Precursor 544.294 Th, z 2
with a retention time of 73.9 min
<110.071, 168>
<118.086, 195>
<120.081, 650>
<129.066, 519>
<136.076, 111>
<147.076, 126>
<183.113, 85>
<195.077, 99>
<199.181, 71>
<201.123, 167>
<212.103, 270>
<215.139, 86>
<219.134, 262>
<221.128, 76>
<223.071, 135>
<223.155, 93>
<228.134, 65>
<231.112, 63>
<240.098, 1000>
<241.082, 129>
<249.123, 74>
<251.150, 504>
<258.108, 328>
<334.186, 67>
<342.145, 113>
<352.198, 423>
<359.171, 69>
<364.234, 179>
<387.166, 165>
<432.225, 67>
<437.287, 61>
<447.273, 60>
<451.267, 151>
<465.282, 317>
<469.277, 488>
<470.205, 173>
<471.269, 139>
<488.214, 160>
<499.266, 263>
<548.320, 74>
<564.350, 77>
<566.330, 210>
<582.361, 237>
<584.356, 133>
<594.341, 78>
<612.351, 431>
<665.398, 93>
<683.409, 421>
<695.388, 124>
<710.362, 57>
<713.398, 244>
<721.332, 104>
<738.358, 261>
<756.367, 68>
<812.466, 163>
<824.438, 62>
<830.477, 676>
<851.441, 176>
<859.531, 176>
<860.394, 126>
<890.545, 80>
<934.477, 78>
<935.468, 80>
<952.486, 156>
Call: EQFTIHLTV
Reliability: secure, 99%
Other contenders: none found
Mods: none; Bond coverage: 7 of 8; Protein match: Inter-alpha-trypsin inhibitor heavy chain H1 (ITIH1, P19827); Organism: Homo sapiens; Neutral mass: 1086.573 Da; Order not shown by the fragments: E1-Q2
Peak assignments: 110.071 is H immonium; 118.086 is y1; 120.081 is F immonium; 201.123 is y2-H2O; 215.139 is internal TI; 219.134 is y2; 221.128 is internal FT-CO; 223.155 is internal IH-CO; 231.112 is internal FT-H2O; 240.098 is b2-H2O; 241.082 is b2-NH3; 249.123 is internal FT; 251.150 is internal IH; 258.108 is b2; 334.186 is internal TIH-H2O; 352.198 is internal TIH; 364.234 is internal IHL; 387.166 is b3-H2O; 451.267 is y4-H2O; 465.282 is internal TIHL; 469.277 is y4; 488.214 is b4-H2O; 499.266 is internal FTIH; 564.350 is y5-H2O; 582.361 is y5; 665.398 is y6-H2O; 683.409 is y6; 738.358 is b6-H2O; 756.367 is b6; 812.466 is y7-H2O; 830.477 is y7; 851.441 is b7-H2O; 952.486 is b8-H2O

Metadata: Material from Homo sapiens was analysed. Experimental condition: extract: HLA-I bound peptides (immunoprecipitation). Note that the peptides were measured with no protease digestion. Mass spectrometer Orbitrap Fusion Lumos, fragmentation HCD.